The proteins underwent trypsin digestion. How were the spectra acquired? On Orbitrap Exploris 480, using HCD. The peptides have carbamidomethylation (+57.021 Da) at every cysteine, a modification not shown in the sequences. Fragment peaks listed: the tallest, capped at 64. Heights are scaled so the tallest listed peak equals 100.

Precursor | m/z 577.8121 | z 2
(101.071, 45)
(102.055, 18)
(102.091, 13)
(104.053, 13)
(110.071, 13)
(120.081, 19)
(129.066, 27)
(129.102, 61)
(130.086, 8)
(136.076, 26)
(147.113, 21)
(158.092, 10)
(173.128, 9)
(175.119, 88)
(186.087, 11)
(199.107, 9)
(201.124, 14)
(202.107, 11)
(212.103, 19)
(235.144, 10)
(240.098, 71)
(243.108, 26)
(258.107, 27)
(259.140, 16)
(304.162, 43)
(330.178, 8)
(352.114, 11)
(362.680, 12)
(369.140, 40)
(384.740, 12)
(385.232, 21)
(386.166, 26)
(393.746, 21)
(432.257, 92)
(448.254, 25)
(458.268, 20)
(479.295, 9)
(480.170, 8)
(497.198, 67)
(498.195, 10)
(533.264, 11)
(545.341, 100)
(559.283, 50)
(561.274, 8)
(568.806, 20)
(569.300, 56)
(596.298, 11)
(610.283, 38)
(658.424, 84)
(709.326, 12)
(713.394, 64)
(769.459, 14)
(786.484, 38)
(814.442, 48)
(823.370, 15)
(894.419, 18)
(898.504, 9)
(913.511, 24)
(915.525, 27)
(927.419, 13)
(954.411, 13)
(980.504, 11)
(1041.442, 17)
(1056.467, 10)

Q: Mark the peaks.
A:
  101.071 Q immonium
  102.055 E immonium
  158.092 y1-NH3
  175.119 y1
  212.103 a2
  240.098 b2
  258.107 int. QE
  304.162 y2
  352.114 b3-NH3
  369.140 b3
  384.740 y6-H2O 2+
  385.232 y6-NH3 2+
  386.166 int. QEQ
  393.746 y6 2+
  432.257 y3
  458.268 y7 2+
  480.170 b4-NH3
  497.198 b4
  545.341 y4
  568.806 precursor-H2O 2+
  569.300 precursor-NH3 2+
  610.283 b5
  658.424 y5
  769.459 y6-NH3
  786.484 y6
  898.504 y7-NH3
  915.525 y7
  980.504 b8

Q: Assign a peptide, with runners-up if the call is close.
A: [-17.0265]-QQEQLLKER (almost certain, 99%)
Looks chimeric with: GGQVTPNVIDR (2+), giving b3 243.108, y6 713.394, y7 814.442, y8 913.511